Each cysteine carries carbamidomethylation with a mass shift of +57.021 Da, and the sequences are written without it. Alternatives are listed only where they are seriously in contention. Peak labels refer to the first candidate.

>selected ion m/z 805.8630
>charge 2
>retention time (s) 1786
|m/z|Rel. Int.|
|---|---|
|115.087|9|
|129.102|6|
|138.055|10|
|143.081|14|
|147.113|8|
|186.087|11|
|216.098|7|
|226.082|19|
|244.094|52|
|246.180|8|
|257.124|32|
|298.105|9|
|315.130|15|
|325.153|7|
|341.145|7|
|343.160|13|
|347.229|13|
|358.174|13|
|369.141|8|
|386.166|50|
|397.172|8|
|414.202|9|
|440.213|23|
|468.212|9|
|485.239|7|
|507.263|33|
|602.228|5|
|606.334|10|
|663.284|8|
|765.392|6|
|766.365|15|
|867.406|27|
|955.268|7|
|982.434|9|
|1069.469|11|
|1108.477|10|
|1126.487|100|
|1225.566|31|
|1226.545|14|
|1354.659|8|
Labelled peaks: {"a2": 115.09, "y1-H2O": 129.10, "b2": 143.08, "y1": 147.11, "int AN": 186.09, "int NE-CO": 216.10, "int NE-H2O": 226.08, "int NE": 244.09, "y2": 246.18, "b3": 257.12, "int ANE": 315.13, "int NEV-H2O": 325.15, "int NEV": 343.16, "y3": 347.23, "a4": 358.17, "b4-NH3": 369.14, "b4": 386.17, "int ANEV": 414.20, "b5-NH3": 468.21, "b5": 485.24, "y4": 507.26, "y5": 606.33, "y6": 766.37, "y7": 867.41, "y8": 982.43, "y9": 1069.47, "y10-H2O": 1108.48, "y10": 1126.49, "y11": 1225.57}
Candidate: AANEVGSDTCVCTVK (prob. 99%)
PTMs: only the fixed ones; Monoisotopic mass: 1609.7076 Da; Matched intensity: 84%; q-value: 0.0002; Order taken from the database: none

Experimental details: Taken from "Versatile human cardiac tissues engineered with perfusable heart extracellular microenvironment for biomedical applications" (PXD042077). Sample source (organism): Sus scrofa domesticus. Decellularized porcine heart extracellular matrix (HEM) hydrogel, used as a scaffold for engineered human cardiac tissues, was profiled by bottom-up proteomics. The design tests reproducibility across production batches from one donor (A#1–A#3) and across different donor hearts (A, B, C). The sample: material: decellularized heart extracellular matrix hydrogel. The proteins had been digested by trypsin. Spectra were acquired by HCD fragmentation; the instrument was Q Exactive HF.